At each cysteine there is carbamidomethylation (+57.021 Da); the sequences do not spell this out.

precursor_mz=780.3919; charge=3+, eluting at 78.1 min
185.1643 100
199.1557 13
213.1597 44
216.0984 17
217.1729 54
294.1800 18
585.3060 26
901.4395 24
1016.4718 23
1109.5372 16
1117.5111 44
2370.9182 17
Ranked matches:
1) VLYFDKNTGALTDTSQYQFK 90%
Modifications: none
Formula: C107H159N25O34
Monoisotopic mass: 2338.1481 Da
Intensity explained: 75%
Cleavages seen: 6 of 19
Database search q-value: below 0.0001
Protein's organism: Streptococcus mutans
Residues the ladder does not order: V1-L2, Y3-L11, T14-Q16, Y17-Q18, F19-K20
Peaks accounted for:
185.1643,a2
213.1597,b2
216.0984,int NT
294.1800,y2
585.3060,y4
901.4395,y7
1016.4718,y8
1117.5111,y9

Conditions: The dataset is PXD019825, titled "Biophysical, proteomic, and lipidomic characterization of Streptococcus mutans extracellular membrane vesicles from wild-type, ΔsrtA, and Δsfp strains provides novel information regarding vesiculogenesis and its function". This one is from Streptococcus mutans serotype C. Sample conditions: material: cytoplasmic membrane; medium: Terleckyj defined medium; genotype: sfp deletion. Digest: trypsin. The instrument used was Q Exactive HF.